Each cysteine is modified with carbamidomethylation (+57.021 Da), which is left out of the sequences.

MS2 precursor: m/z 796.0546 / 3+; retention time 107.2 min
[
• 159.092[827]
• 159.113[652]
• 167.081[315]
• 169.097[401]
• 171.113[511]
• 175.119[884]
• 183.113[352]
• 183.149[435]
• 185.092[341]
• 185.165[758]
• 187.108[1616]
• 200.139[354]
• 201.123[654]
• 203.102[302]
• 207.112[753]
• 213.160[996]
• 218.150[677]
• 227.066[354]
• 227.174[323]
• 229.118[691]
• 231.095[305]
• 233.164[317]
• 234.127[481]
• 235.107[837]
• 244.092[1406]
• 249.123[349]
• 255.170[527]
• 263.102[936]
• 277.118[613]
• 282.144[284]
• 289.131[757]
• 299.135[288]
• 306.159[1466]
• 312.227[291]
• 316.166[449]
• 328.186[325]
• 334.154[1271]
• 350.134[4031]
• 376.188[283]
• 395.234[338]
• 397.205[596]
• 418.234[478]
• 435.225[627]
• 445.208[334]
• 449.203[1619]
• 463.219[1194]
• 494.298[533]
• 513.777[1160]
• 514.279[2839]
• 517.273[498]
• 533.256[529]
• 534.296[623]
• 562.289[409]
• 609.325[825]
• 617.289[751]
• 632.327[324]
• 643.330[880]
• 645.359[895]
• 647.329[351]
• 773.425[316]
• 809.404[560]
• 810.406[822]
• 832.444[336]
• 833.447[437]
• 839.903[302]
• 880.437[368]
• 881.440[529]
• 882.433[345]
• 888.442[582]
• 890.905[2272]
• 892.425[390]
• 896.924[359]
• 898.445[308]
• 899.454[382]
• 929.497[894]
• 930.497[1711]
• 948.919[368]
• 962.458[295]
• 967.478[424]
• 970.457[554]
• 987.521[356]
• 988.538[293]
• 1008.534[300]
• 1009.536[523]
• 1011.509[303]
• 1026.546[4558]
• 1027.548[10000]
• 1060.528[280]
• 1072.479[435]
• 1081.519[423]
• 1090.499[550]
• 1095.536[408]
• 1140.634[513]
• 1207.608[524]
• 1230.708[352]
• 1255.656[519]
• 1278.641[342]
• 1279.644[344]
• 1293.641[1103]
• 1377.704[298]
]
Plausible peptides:
1. WFIFNSPSNPTGAGYSRDELK [strong]
Mods: none | Molecular formula: C109H156N28O33 | Cleavages seen: 8 of 20 | Organism: Ruegeria pomeroyi | Precursor neutral mass: 2385.142 Da | Residues whose order the peaks leave open: W1-F2, S6-P7, S8-N9, P10-T11, G12-A13, G14-K21
Identified fragments: 159.092: immonium W, 306.159: a2, 334.154: b2, 643.330: y5-NH3, 647.329: y12²⁺, 839.903: y16²⁺, 892.425: b7, 896.924: y17²⁺, 967.478: y8, 970.457: y18²⁺, 1095.536: y10, 1293.641: y12

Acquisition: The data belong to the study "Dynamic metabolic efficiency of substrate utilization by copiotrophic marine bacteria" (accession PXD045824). The study covers Alteromonas macleodii and Ruegeria pomeroyi DSS-3. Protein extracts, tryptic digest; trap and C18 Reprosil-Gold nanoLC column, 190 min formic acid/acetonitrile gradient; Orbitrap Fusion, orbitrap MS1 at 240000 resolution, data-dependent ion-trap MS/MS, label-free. Experimental condition: strain: DSS-3; material: cells; medium: glucose + acetate. Protease for the digest: trypsin. Instrument = Orbitrap Fusion.